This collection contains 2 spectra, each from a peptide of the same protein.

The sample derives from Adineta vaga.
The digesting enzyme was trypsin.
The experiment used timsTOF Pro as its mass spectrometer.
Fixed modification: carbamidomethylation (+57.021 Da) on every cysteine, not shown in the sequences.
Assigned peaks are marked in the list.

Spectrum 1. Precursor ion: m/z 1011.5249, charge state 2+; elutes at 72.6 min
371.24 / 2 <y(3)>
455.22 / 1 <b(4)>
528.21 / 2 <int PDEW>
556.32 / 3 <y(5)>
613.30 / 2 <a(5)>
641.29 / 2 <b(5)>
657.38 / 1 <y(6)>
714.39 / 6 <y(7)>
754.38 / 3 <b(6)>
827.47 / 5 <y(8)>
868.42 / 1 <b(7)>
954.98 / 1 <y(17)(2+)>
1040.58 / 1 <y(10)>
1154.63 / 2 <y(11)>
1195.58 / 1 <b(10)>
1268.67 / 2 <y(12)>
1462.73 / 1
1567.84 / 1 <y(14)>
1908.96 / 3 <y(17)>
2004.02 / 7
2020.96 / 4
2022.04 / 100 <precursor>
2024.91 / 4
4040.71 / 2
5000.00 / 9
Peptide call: LPDEWLNNNVLGTGQPVR, probability 0.99

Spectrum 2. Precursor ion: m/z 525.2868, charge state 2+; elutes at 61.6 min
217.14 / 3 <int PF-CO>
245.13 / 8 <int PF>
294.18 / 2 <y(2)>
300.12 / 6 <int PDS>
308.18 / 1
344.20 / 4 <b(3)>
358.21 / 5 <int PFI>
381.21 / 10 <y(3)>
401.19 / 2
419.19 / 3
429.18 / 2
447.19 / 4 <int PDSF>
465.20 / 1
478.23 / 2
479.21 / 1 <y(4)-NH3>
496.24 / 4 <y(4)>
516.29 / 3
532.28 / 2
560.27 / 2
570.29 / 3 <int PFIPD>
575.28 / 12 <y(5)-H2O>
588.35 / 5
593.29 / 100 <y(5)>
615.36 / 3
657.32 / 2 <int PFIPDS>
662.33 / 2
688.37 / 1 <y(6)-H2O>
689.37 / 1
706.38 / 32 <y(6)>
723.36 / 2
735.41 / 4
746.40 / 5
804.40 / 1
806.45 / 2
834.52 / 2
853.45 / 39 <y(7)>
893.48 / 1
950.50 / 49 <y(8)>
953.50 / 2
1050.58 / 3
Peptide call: VPFIPDSFK, probability 0.99

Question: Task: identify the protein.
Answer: Sodefrin repeats A (B3G3Z6).